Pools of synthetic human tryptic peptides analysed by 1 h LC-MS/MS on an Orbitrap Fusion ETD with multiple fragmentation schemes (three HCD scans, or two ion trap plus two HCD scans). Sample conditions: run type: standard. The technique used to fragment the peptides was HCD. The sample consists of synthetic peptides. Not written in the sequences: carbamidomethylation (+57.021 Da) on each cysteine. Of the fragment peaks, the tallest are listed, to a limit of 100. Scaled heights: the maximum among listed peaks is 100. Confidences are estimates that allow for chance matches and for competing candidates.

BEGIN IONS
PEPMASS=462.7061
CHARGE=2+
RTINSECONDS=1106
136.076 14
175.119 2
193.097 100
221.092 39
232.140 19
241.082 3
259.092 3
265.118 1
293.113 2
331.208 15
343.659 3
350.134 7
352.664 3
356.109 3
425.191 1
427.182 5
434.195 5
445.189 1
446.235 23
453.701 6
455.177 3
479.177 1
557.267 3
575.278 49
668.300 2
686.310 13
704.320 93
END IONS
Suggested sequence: GYEEDVGR [0.99]
Mods: none
Elemental formula: C38H57N11O16
Error: -0.9 ppm
Explained intensity: 97%
Residues whose order the peaks leave open: none
Ion assignments: 175.12 is y1+ | 232.14 is y2+ | 331.21 is y3+ | 446.24 is y4+ | 575.28 is y5+ | 704.32 is y6+ | 352.66 is y6++ | 434.20 is y7++ | 221.09 is b2+ | 350.13 is b3+ | 479.18 is b4+ | 557.27 is y5-H2O+ | 686.31 is y6-H2O+ | 343.66 is y6-H2O++ | 425.19 is y7-H2O++ | 193.10 is a2+ | 453.70 is precursor-H2O++ | 241.08 is internal EE-H2O | 259.09 is internal EE | 265.12 is internal YE-CO | 293.11 is internal YE | 136.08 is Y immonium